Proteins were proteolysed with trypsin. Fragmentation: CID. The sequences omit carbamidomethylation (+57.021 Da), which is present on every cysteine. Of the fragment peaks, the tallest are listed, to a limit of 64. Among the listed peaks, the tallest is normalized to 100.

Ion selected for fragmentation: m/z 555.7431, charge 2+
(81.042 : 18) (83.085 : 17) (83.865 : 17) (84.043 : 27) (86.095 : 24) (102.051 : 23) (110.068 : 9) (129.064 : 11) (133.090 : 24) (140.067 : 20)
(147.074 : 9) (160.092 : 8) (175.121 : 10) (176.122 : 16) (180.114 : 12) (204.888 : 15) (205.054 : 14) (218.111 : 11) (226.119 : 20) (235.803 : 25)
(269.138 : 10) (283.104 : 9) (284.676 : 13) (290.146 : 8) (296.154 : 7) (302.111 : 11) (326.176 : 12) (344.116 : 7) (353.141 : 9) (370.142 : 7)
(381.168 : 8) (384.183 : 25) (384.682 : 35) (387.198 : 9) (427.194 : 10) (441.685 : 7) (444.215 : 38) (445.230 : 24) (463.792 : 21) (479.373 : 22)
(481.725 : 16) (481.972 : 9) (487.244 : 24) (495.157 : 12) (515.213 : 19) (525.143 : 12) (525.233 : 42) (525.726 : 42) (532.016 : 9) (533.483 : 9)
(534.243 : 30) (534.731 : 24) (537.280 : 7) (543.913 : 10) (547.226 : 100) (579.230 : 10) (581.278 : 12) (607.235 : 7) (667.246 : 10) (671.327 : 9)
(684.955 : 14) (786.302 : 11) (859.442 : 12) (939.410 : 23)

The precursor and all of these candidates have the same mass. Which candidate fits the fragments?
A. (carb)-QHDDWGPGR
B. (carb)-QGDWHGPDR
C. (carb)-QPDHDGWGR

B, peptide (carb)-QGDWHGPDR.

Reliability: 90%
Fragment assignments:
y1 175.12
y2 290.15
b3 344.12
int(WHG) 381.17
y6^2 384.18
y3 387.20
y4-NH3 427.19
y4 444.22
prec-NH3^2 547.23
y5 581.28
b5 667.25
y8 939.41